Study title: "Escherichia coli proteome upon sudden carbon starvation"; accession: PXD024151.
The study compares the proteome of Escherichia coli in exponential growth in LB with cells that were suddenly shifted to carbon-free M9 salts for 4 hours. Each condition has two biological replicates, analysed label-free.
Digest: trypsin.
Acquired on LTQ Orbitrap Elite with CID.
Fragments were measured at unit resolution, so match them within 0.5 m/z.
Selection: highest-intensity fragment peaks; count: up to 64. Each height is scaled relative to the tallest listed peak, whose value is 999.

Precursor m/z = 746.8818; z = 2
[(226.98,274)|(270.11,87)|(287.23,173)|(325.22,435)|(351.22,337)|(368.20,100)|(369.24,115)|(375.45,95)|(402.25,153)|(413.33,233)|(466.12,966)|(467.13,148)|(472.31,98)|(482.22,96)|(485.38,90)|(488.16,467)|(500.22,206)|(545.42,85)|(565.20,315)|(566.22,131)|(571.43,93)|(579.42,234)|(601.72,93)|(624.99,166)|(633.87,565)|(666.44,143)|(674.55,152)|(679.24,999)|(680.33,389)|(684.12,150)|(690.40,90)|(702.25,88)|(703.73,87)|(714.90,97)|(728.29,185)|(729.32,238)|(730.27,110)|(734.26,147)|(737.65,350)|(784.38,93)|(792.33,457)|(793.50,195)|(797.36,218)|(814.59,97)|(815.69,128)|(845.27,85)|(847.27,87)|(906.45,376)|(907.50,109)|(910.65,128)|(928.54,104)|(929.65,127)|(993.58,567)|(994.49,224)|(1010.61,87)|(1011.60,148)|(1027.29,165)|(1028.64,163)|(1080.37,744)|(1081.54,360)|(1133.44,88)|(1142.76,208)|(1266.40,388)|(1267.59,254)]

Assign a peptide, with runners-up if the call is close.
* LLWSSNLNVDGM[Oxidation]K, probability 0.99

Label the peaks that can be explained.
679.24 (y6), 466.12 (y4), 1080.37 (y10), 993.58 (y9), 633.87 (y11^2), 792.33 (y7), 680.33 (y6 isotope), 1266.40 (y11), 906.45 (y8), 1081.54 (y10 isotope), 737.65 (precursor-H2O^2), 351.22 (y3), 565.20 (y5), 226.98 (b2), 1267.59 (y11 isotope), 413.33 (b3), 994.49 (y9 isotope), 797.36 (b7-NH3), 500.22 (b4), 793.50 (y7 isotope), 467.13 (y4 isotope), 566.22 (y5 isotope), 907.50 (y8 isotope), 928.54 (b8), 472.31 (a4), 482.22 (b4-H2O), 690.40 (y12^2)

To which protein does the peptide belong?
D-alanyl-D-alanine carboxypeptidase DacC (dacC, P08506), residues 223 to 235.